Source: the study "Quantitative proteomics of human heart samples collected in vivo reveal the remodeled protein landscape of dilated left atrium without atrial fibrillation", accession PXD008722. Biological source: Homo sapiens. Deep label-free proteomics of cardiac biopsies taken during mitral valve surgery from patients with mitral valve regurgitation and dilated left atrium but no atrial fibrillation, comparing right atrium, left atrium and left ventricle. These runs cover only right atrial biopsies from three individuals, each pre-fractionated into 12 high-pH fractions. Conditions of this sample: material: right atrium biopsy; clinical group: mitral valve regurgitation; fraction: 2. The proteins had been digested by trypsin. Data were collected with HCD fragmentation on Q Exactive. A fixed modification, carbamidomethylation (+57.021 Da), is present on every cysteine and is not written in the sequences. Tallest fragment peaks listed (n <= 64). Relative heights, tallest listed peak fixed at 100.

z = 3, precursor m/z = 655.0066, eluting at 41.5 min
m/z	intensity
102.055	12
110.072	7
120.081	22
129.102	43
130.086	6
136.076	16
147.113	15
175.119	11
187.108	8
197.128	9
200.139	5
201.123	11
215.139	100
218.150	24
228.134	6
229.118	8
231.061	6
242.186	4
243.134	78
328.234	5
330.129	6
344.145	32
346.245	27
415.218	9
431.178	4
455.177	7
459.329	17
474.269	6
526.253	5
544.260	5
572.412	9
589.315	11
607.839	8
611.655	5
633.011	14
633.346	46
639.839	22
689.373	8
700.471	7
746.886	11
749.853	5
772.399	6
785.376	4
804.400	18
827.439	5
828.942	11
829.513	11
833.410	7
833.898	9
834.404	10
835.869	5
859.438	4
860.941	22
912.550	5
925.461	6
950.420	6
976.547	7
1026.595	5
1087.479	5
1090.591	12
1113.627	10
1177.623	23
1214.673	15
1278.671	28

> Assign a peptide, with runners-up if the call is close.
LELDDVTSNM[Oxidation]EQIIKAK
Estimated probability: 0.99

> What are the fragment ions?
ion	m/z
a2	215.139
b2	243.134
y1-18	129.102
internal LDD	344.145
y11	1278.671
y3	346.245
y2	218.150
y10	1177.623
y11^2	639.839
y15^2	860.941
y14^2	804.400
y4	459.329
y11-64	1214.673
y1	147.113
y9	1090.591
imm(E)	102.055
y10^2	589.315
y13^2	746.886
y7	829.513
y15-64^2	828.942
y2-17	201.123
y10-64	1113.627
y5	572.412
y11-64^2	607.839
internal LD	229.118
y12^2	689.373
y6	700.471
y8	976.547
y1-17	130.086
internal DDV	330.129
y16^2	925.461
internal DD	231.061
y14-64^2	772.399
y9-64	1026.595
y3-18	328.234
y8-64	912.550
y2-18	200.139
internal DDVT	431.178
internal IK	242.186

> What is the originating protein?
Myosin-6 (MYH6, P13533), residues 1228 to 1244; it is shared, with other genes numbering 1.

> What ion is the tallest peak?
What appears at m/z 215.139 is a2, namely the first 2 residues (LE), charge 1+, minus CO.